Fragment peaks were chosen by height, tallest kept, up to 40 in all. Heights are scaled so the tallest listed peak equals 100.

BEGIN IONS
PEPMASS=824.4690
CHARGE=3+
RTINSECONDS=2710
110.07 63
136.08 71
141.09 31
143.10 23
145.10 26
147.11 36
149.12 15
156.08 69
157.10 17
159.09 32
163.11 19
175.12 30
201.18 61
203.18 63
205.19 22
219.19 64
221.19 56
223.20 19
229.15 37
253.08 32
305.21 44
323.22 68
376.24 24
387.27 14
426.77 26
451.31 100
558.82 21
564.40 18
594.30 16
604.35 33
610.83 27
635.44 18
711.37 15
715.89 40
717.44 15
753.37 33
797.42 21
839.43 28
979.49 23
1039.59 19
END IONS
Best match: [iTRAQ8plex]-KIAQC[Carbamidomethyl]VTDLVSTSEALK[iTRAQ8plex] (possible, 55%) / K[iTRAQ8plex]IAQC[Carbamidomethyl]VTDLVSTSEALK[iTRAQ8plex] (unlikely, 15%) / something else (unlikely, 30%)
These differ only in where the modification sits.
Precursor neutral mass: 2470.385 Da
Labelled peaks (first sequence): 451.31 (y1) | 610.83 (b8²⁺) | 1039.59 (y7) | 564.40 (y2) | 635.44 (y3)

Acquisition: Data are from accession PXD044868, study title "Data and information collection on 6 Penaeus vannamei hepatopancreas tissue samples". Biological source: Penaeus vannamei. Cleaved with trypsin. The spectra were recorded on Q Exactive HF.